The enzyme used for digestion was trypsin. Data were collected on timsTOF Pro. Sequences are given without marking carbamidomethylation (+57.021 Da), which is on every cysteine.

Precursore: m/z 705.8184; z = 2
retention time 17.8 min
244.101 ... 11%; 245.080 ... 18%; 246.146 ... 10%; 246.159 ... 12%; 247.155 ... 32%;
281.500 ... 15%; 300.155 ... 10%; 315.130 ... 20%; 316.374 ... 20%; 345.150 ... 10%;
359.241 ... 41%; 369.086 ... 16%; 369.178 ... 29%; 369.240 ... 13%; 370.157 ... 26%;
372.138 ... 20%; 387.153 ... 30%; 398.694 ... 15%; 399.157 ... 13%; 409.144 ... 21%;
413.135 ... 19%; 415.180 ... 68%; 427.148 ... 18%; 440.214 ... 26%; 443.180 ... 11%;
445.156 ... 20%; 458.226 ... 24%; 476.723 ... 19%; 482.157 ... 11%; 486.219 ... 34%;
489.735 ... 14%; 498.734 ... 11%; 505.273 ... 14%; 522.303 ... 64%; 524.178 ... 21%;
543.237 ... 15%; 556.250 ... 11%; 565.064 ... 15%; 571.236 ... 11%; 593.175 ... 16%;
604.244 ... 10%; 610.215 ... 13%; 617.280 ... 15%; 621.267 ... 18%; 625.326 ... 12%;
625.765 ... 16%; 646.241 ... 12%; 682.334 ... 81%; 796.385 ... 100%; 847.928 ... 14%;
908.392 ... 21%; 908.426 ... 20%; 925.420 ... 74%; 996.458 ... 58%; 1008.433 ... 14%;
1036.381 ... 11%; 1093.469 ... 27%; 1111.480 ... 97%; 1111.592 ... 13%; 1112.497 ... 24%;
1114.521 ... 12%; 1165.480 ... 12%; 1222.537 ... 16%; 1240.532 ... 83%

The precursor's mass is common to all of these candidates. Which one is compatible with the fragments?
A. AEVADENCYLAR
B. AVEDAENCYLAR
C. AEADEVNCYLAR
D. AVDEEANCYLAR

Final answer: B, AVEDAENCYLAR. Ion types: b and y; matched: 12 for A, 16 for B, 8 for C and 11 for D.

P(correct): 0.99
Fragment ions:
  246.159 y(2)
  359.241 y(3)
  522.303 y(4)
  682.334 y(5)
  796.385 y(6)
  398.694 y(6)++
  925.420 y(7)
  996.458 y(8)
  498.734 y(8)++
  1111.480 y(9)
  556.250 y(9)++
  1240.532 y(10)
  300.155 b(3)
  415.180 b(4)
  486.219 b(5)
  1165.480 b(10)
  505.273 y(4)-NH3
  908.392 y(7)-NH3
  489.735 y(8)-H2O++
  1093.469 y(9)-H2O
  1222.537 y(10)-H2O
  458.226 a(5)
  315.130 int AEN
  445.156 int EDAE